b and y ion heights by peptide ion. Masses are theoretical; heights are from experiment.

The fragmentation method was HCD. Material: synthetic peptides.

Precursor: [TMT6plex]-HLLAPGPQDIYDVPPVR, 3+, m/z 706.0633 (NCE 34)
BEGIN PEAKS
> 175.12 ... 8 = y(1)
> 234.65 ... 3 = y(4)²⁺
> 240.66 ... 1 = b(2)²⁺
> 297.20 ... 4 = b(3)²⁺
> 332.72 ... 9 = b(4)²⁺
> 367.23 ... 17 = b(1)
> 371.24 ... 5 = y(3)
> 381.25 ... 1 = b(5)²⁺
> 409.76 ... 6 = b(6)²⁺
> 468.29 ... 51 = y(4)
> 480.31 ... 29 = b(2)
> 522.31 ... 3 = b(8)²⁺
> 567.36 ... 46 = y(5)
> 579.83 ... 28 = b(9)²⁺
> 593.40 ... 48 = b(3)
> 649.84 ... 5 = y(11)²⁺
> 664.43 ... 100 = b(4)
> 682.39 ... 22 = y(6)
> 726.88 ... 15 = y(13)²⁺
> 761.49 ... 2 = b(5)
> 775.41 ... 2 = b(12)²⁺
> 818.51 ... 16 = b(6)
> 845.45 ... 43 = y(7)
> 958.54 ... 11 = y(8)
> 1043.62 ... 1 = b(8)
> 1073.56 ... 16 = y(9)
> 1158.65 ... 4 = b(9)
> 1201.62 ... 3 = y(10)
> 1298.67 ... 3 = y(11)
> 1355.70 ... 4 = y(12)
> 1452.75 ... 2 = y(13)
END PEAKS

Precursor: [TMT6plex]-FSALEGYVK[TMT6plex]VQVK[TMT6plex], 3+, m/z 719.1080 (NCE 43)
BEGIN PEAKS
> 376.28 ... 100 = y(1)
> 377.24 ... 63 = b(1)
> 464.27 ... 58 = b(2)
> 475.34 ... 50 = y(2)
> 530.37 ... 19 = y(5)²⁺
> 535.31 ... 77 = b(3)
> 579.90 ... 14 = y(6)²⁺
> 603.40 ... 56 = y(3)
> 648.39 ... 48 = b(4)
> 661.43 ... 5 = y(7)²⁺
> 689.94 ... 19 = y(8)²⁺
> 702.47 ... 46 = y(4)
> 727.43 ... 37 = b(9)²⁺
> 754.47 ... 8 = y(9)²⁺
> 776.96 ... 13 = b(10)²⁺
> 777.43 ... 47 = b(5)
> 811.01 ... 7 = y(10)²⁺
> 834.46 ... 43 = b(6)
> 840.99 ... 18 = b(11)²⁺
> 846.53 ... 7 = y(11)²⁺
> 890.04 ... 10 = y(12)²⁺
> 890.52 ... 15 = b(12)²⁺
> 997.52 ... 28 = b(7)
> 1059.73 ... 10 = y(5)
> 1096.59 ... 17 = b(8)
> 1158.80 ... 5 = y(6)
> 1378.88 ... 4 = y(8)
END PEAKS

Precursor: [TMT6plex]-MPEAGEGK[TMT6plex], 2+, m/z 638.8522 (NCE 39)
BEGIN PEAKS
> 361.21 ... 84 = b(1)
> 376.28 ... 9 = y(1)
> 433.30 ... 32 = y(2)
> 458.26 ... 2 = b(2)
> 458.75 ... 7 = y(7)²⁺
> 562.34 ... 7 = y(3)
> 587.31 ... 12 = b(3)
> 619.36 ... 22 = y(4)
> 658.34 ... 7 = b(4)
> 690.40 ... 31 = y(5)
> 715.36 ... 3 = b(5)
> 819.44 ... 8 = y(6)
> 844.41 ... 6 = b(6)
> 916.49 ... 100 = y(7)
END PEAKS

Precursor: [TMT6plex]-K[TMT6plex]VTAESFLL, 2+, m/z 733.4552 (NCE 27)
BEGIN PEAKS
> 245.19 ... 6 = y(2)
> 429.79 ... 2 = b(4)²⁺
> 494.32 ... 11 = b(5)²⁺
> 537.83 ... 21 = b(6)²⁺
> 587.43 ... 1 = b(1)
> 611.37 ... 77 = b(7)²⁺
> 667.91 ... 100 = b(8)²⁺
> 987.62 ... 1 = b(5)
> 1074.66 ... 1 = b(6)
> 1221.72 ... 2 = b(7)
END PEAKS

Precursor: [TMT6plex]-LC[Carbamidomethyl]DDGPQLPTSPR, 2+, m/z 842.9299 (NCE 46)
BEGIN PEAKS
> 175.12 ... 40 = y(1)
> 272.17 ... 43 = y(2)
> 343.25 ... 52 = b(1)
> 359.20 ... 16 = y(3)
> 460.25 ... 3 = y(4)
> 503.28 ... 25 = b(2)
> 557.30 ... 36 = y(5)
> 618.31 ... 47 = b(3)
> 670.39 ... 10 = y(6)
> 733.34 ... 92 = b(4)
> 790.36 ... 100 = b(5)
> 798.45 ... 1 = y(7)
> 887.41 ... 8 = b(6)
> 895.50 ... 7 = y(8)
> 952.52 ... 65 = y(9)
> 1015.47 ... 27 = b(7)
> 1067.55 ... 9 = y(10)
> 1128.56 ... 2 = b(8)
> 1182.57 ... 2 = y(11)
> 1342.61 ... 2 = y(12)
END PEAKS

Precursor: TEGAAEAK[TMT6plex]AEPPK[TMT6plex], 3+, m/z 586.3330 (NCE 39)
BEGIN PEAKS
> 231.10 ... 28 = b(2)
> 237.17 ... 7 = y(2)²⁺
> 285.69 ... 22 = y(3)²⁺
> 288.12 ... 30 = b(3)
> 359.16 ... 7 = b(4)
> 376.28 ... 61 = y(1)
> 430.19 ... 3 = b(5)
> 473.33 ... 46 = y(2)
> 494.27 ... 2 = b(8)²⁺
> 564.36 ... 11 = y(6)²⁺
> 570.38 ... 100 = y(3)
> 599.88 ... 21 = y(7)²⁺
> 664.40 ... 14 = y(8)²⁺
> 699.42 ... 7 = y(4)
> 699.92 ... 24 = y(9)²⁺
> 735.44 ... 5 = y(10)²⁺
> 763.95 ... 37 = y(11)²⁺
> 770.46 ... 7 = y(5)
> 828.47 ... 7 = y(12)²⁺
> 987.53 ... 2 = b(8)
> 1058.57 ... 2 = b(9)
> 1187.61 ... 3 = b(10)
END PEAKS

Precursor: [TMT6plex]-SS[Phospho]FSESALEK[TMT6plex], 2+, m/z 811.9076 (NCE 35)
BEGIN PEAKS
> 317.20 ... 50 = b(1)
> 376.28 ... 100 = y(1)
> 484.20 ... 11 = b(2)
> 505.32 ... 54 = y(2)
> 618.40 ... 32 = y(3)
> 631.27 ... 2 = b(3)
> 689.44 ... 25 = y(4)
> 718.30 ... 2 = b(4)
> 776.47 ... 39 = y(5)
> 847.34 ... 3 = b(5)
> 905.51 ... 13 = y(6)
> 992.55 ... 26 = y(7)
> 1118.50 ... 3 = b(8)
> 1139.61 ... 22 = y(8)
> 1247.54 ... 2 = b(9)
END PEAKS

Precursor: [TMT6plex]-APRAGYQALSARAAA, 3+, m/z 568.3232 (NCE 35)
BEGIN PEAKS
> 161.09 ... 28 = y(2)
> 232.13 ... 5 = y(3)
> 277.68 ... 38 = b(3)²⁺
> 301.21 ... 41 = b(1)
> 313.20 ... 3 = b(4)²⁺
> 330.20 ... 4 = y(7)²⁺
> 341.71 ... 8 = b(5)²⁺
> 388.23 ... 12 = y(4)
> 423.25 ... 15 = b(6)²⁺
> 459.27 ... 23 = y(5)
> 487.27 ... 46 = b(7)²⁺
> 522.79 ... 63 = b(8)²⁺
> 546.30 ... 100 = y(6)
> 579.34 ... 86 = b(9)²⁺
> 622.85 ... 68 = b(10)²⁺
> 658.37 ... 35 = b(11)²⁺
> 659.38 ... 86 = y(7)
> 701.88 ... 46 = y(14)²⁺
> 730.42 ... 80 = y(8)
> 845.48 ... 4 = b(6)
> 858.48 ... 28 = y(9)
> 1021.54 ... 5 = y(10)
> 1078.56 ... 5 = y(11)
> 1149.60 ... 11 = y(12)
END PEAKS

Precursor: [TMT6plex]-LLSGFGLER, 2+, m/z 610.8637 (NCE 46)
BEGIN PEAKS
> 175.12 ... 100 = y(1)
> 304.16 ... 7 = y(2)
> 343.25 ... 60 = b(1)
> 456.34 ... 29 = b(2)
> 474.27 ... 9 = y(4)
> 543.37 ... 20 = b(3)
> 600.39 ... 55 = b(4)
> 621.34 ... 5 = y(5)
> 678.36 ... 9 = y(6)
> 747.46 ... 23 = b(5)
> 765.39 ... 17 = y(7)
> 804.48 ... 46 = b(6)
> 878.47 ... 17 = y(8)
> 917.57 ... 3 = b(7)
END PEAKS

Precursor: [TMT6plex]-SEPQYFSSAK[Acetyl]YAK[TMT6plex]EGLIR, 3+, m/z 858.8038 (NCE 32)
BEGIN PEAKS
> 175.12 ... 57 = y(1)
> 317.20 ... 21 = b(1)
> 446.24 ... 98 = b(2)
> 458.31 ... 37 = y(4)
> 508.33 ... 10 = y(7)²⁺
> 587.35 ... 11 = y(5)
> 589.86 ... 13 = y(8)²⁺
> 671.36 ... 38 = b(4)
> 674.91 ... 12 = y(9)²⁺
> 710.43 ... 15 = y(10)²⁺
> 753.95 ... 15 = y(11)²⁺
> 797.46 ... 23 = y(12)²⁺
> 834.42 ... 33 = b(5)
> 871.00 ... 20 = y(13)²⁺
> 944.61 ... 14 = y(6)
> 952.53 ... 19 = y(14)²⁺
> 981.49 ... 19 = b(6)
> 994.53 ... 23 = b(13)²⁺
> 1015.65 ... 12 = y(7)
> 1059.05 ... 23 = b(14)²⁺
> 1065.08 ... 100 = y(16)²⁺
> 1087.56 ... 12 = b(15)²⁺
> 1129.60 ... 19 = y(17)²⁺
> 1144.10 ... 17 = b(16)²⁺
> 1178.71 ... 14 = y(8)
> 1200.65 ... 38 = b(17)²⁺
> 1226.59 ... 8 = b(9)
> 1348.81 ... 11 = y(9)
END PEAKS